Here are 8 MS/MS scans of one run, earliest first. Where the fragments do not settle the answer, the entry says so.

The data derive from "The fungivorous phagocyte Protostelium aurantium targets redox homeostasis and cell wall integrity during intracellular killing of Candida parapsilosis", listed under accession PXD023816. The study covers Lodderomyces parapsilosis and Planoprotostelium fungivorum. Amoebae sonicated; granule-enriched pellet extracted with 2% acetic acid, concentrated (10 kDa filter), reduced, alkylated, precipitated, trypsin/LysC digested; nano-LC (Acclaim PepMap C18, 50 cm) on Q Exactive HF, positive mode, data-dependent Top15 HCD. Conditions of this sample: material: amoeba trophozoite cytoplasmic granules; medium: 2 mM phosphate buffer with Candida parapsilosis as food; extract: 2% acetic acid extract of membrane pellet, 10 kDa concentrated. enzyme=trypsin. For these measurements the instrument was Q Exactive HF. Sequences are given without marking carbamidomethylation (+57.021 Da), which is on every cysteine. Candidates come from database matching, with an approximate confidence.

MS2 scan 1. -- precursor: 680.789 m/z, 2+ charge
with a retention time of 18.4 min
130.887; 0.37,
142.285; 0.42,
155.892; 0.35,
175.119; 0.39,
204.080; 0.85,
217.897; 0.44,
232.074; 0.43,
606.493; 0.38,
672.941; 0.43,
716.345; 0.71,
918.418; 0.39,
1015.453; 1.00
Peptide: CANPSDCVQGPR
Certainty: high, 90%
Monoisotopic mass: 1359.5660 Da | Protein match: Bulb-type lectin domain-containing protein (PROFUN_00707, A0A2P6NU81) | Protein positions: 247-258 | Residues whose order the peaks leave open: C1-A2, S5-D6, C7-P11
Peaks accounted for:
175.119 y1
716.345 y6
918.418 y8
1015.453 y9
232.074 b2
204.080 a2

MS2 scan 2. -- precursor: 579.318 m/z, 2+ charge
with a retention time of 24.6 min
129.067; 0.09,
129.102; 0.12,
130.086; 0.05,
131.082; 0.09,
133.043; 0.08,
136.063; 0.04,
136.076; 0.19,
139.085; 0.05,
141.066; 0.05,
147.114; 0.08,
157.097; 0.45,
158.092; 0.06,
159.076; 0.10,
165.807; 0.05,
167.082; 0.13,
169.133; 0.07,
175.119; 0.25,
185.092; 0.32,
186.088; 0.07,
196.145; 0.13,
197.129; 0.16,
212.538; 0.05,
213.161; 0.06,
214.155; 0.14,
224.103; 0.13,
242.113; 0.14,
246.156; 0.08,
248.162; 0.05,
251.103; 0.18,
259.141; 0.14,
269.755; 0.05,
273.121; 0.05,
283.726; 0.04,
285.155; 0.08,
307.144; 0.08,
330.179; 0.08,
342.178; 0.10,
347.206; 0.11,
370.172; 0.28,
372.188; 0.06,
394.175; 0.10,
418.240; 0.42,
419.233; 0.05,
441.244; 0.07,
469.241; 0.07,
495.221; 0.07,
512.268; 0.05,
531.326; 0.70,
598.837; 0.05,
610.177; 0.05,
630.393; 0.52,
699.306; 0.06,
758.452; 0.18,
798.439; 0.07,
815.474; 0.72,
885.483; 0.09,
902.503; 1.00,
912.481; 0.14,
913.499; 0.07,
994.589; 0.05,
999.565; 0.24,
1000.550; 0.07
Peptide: ASPSGQVLATAR
Certainty: very high, 99%
Monoisotopic mass: 1156.6200 Da | Protein match: Uncharacterized protein (PROFUN_02318, A0A2P6NYK9) | Protein positions: 143-154 | Residues whose order the peaks leave open: A1-S2
Peaks accounted for:
175.119 y1
246.156 y2
347.206 y3
418.240 y4
531.326 y5
630.393 y6
758.452 y7
815.474 y8
902.503 y9
999.565 y10
159.076 b2
912.481 b10
158.092 y1-NH3
330.179 y3-NH3
798.439 y8-NH3
885.483 y9-NH3
141.066 b2-H2O
131.082 a2
157.097 SP-CO internal
167.082 SP-H2O internal
185.092 SP internal
186.088 GQ internal
213.161 VL internal
224.103 PSG-H2O internal
242.113 PSG internal
273.121 SGQ internal
285.155 GQV internal
370.172 PSGQ internal
372.188 SGQV internal
469.241 PSGQV internal

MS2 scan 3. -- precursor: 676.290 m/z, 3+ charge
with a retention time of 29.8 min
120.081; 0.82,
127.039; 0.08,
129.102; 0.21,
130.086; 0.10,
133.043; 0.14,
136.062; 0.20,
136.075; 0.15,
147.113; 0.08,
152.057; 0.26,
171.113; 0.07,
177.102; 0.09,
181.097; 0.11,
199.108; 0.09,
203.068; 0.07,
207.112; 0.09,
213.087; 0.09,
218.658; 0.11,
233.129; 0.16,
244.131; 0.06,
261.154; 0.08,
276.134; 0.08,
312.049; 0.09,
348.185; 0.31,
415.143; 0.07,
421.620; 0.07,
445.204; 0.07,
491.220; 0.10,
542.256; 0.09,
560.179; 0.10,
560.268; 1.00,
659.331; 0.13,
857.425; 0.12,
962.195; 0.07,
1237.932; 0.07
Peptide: AGFSQGCTSCNPTVPDSNK
Certainty: high, 90%
Monoisotopic mass: 2025.8520 Da | Protein match: VWFA domain-containing protein (PROFUN_06232, A0A2P6NE45) | Protein positions: 540-558 | Residues whose order the peaks leave open: A1-F3, S4-Q5, G6-N11, P12-T13, P15-D16
Peaks accounted for:
147.113 y1
261.154 y2
348.185 y3
560.268 y5
659.331 y6
857.425 y8
276.134 b3
491.220 b5
129.102 y1-H2O
130.086 y1-NH3
244.131 y2-NH3
445.204 y4-H2O
542.256 y5-H2O
171.113 PT-CO internal
181.097 PT-H2O internal
199.108 PT internal
213.087 PD internal
120.081 imm(F)
133.043 imm(C(cam))

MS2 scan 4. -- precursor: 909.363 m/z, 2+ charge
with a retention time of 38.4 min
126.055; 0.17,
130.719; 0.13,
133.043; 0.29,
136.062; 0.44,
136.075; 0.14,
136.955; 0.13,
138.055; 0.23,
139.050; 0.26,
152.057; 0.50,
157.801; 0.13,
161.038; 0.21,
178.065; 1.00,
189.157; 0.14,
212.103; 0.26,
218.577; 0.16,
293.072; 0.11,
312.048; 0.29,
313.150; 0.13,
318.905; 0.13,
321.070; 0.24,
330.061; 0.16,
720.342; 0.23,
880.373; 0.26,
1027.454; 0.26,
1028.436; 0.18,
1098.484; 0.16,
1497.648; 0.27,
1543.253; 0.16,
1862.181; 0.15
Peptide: CCPNTSAFCGCLSQR
Certainty: high, 90%
Monoisotopic mass: 1816.7113 Da | Protein match: Uncharacterized protein (PROFUN_07935, A0A2P6NL41) | Protein positions: 386-400 | Residues whose order the peaks leave open: P3-S6, G10-R15
Peaks accounted for:
720.342 y6
880.373 y7
1027.454 y8
1098.484 y9
1497.648 y13
321.070 b2
133.043 a1
293.072 a2
313.150 PNT internal

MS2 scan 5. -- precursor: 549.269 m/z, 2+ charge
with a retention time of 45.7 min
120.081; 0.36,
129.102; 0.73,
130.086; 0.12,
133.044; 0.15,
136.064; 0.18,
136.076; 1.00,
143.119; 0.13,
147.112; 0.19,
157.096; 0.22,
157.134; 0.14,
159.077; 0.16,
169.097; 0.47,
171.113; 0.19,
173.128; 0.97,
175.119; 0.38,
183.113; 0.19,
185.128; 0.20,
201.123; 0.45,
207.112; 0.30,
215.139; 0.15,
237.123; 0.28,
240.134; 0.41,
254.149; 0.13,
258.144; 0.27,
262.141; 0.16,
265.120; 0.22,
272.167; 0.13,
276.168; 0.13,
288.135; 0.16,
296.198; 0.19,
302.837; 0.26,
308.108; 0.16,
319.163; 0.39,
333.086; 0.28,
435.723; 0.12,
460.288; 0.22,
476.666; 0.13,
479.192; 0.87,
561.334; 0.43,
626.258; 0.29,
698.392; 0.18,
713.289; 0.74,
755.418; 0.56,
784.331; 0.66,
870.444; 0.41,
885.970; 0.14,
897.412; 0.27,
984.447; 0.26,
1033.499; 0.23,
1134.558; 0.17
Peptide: ISLASFCGDK
Certainty: very high, 99%
Monoisotopic mass: 1096.5223 Da | Protein match: Uncharacterized protein (PROFUN_06117, A0A2P6NPG2) | Protein positions: 226-235 | Residues whose order the peaks leave open: none
Peaks accounted for:
147.112 y1
262.141 y2
319.163 y3
479.192 y4
626.258 y5
713.289 y6
784.331 y7
897.412 y8
984.447 y9
201.123 b2
129.102 y1-H2O
130.086 y1-NH3
183.113 b2-H2O
296.198 b3-H2O
173.128 a2
333.086 CGD internal
120.081 imm(F)
133.044 imm(C(cam))

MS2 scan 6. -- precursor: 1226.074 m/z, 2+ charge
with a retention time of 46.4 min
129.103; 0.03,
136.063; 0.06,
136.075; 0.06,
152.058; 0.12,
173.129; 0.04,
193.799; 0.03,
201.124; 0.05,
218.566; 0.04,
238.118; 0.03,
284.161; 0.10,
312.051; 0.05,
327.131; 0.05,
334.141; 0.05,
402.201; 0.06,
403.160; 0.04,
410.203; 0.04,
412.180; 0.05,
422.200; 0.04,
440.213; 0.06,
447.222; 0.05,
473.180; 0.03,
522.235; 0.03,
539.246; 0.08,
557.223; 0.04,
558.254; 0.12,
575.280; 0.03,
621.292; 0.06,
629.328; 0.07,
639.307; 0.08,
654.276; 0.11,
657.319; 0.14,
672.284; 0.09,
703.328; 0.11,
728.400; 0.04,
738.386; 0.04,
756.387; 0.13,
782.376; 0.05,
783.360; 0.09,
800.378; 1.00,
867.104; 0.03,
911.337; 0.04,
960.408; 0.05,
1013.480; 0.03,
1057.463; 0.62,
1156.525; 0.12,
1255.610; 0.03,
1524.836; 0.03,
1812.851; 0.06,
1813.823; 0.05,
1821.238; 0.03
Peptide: TSLSSYPGTSSQVVPCPPTNEDK
Certainty: high, 90%
Monoisotopic mass: 2450.1271 Da | Protein match: X8 domain-containing protein (PROFUN_08340, A0A2P6NI47) | Protein positions: 818-840 | Residues whose order the peaks leave open: T1-Y6, P7-Q12, P18-K23
Peaks accounted for:
703.328 y6
800.378 y7
960.408 y8
1057.463 y9
1156.525 y10
1255.610 y11
1812.851 y17
639.307 b6
129.103 y1-H2O
782.376 y7-H2O
783.360 y7-NH3
284.161 b3-H2O
621.292 b6-H2O
173.129 SL-CO internal
201.124 SL internal
402.201 SSQV internal
410.203 PPTN internal
539.246 PPTNE internal
557.223 PTNED internal
558.254 PGTSSQ internal
654.276 PPTNED internal
136.075 imm(Y)

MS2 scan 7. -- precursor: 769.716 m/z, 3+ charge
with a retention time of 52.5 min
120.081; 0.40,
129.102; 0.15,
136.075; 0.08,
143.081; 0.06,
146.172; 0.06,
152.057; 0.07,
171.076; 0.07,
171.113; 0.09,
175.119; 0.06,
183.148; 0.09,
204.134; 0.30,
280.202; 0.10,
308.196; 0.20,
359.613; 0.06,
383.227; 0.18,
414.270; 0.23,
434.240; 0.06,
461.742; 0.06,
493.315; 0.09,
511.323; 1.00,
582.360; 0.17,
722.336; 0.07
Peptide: LGFSGLM[Oxidation]AQTSTGSNEQAPPIGK
Certainty: low, 60%
Peaks accounted for:
204.134 y2
414.270 y4
511.323 y5
582.360 y6
171.113 b2
129.102 y1-H2O
308.196 PPI internal
120.081 imm(F)

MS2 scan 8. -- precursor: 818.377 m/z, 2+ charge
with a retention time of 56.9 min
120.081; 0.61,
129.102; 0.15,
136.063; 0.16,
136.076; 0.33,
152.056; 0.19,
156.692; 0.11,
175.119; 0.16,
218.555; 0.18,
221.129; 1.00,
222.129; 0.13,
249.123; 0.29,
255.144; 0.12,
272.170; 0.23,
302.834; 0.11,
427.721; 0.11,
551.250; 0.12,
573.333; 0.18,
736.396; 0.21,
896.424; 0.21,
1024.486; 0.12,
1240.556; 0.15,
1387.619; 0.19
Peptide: TFFDTQCYSLTPR
Certainty: very high, 99%
Monoisotopic mass: 1634.7399 Da | Protein match: Aspartic proteinase-like protein 2 isoform 2 (PROFUN_13095, A0A2P6N5B4) | Protein positions: 344-356 | Residues whose order the peaks leave open: T1-F2, D4-T5, S9-T11
Peaks accounted for:
175.119 y1
272.170 y2
573.333 y5
736.396 y6
896.424 y7
1024.486 y8
1240.556 y10
1387.619 y11
249.123 b2
255.144 y2-NH3
221.129 a2
120.081 imm(F)
136.076 imm(Y)